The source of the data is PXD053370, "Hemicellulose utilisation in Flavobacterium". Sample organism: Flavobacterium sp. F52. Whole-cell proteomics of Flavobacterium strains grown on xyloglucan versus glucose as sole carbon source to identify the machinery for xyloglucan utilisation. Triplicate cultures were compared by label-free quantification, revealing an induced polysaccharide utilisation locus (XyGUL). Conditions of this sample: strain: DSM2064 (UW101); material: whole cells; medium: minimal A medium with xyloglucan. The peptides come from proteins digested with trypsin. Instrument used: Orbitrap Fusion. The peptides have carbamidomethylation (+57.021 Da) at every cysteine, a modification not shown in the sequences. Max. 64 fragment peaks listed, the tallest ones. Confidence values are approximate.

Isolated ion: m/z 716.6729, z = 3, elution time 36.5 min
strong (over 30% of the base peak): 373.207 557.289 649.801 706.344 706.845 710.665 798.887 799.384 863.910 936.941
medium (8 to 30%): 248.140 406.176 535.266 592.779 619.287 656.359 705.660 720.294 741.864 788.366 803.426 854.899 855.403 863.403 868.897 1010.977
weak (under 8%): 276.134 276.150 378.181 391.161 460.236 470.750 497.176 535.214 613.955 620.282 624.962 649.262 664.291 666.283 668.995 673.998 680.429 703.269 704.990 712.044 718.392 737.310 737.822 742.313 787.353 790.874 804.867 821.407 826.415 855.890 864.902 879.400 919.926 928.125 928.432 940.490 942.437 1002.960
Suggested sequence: QFFENALNDEHFVPSPEK
Conf.: 99%
Other contenders: none found
PTMs: none; Formula: C98H138N24O31; Theoretical neutral mass: 2146.9960 Da; Error: +0.4 ppm; Matched intensity: 78%; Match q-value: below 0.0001; Observed mass: 2146.997 Da; Residues whose order the peaks leave open: Q1-F2, E17-K18
Assigned peaks: {"a2": 248.14, "b2": 276.13, "y3": 373.21, "internal-FEN": 391.16, "b3-NH3": 406.18, "y4": 460.24, "y8^2": 470.75, "b4-NH3": 535.21, "y9^2": 535.27, "y5": 557.29, "y10^2": 592.78, "y16^3": 624.96, "b5-NH3": 649.26, "y11^2": 649.80, "y6": 656.36, "b11-H2O^2": 664.29, "b5": 666.28, "y12^2": 706.34, "y12^2+i": 706.85, "precursor-H2O^3": 710.67, "b6-NH3": 720.29, "b12-H2O^2": 737.82, "y13^2": 741.86, "b13-H2O^2": 787.35, "y14^2": 798.89, "y14^2+i": 799.38, "y7": 803.43, "y15-NH3^2": 854.90, "y15-NH3^2+i": 855.40, "y15^2": 863.40, "y15^2+i": 863.91, "b15-H2O^2": 879.40, "b16^2": 936.94, "y8": 940.49}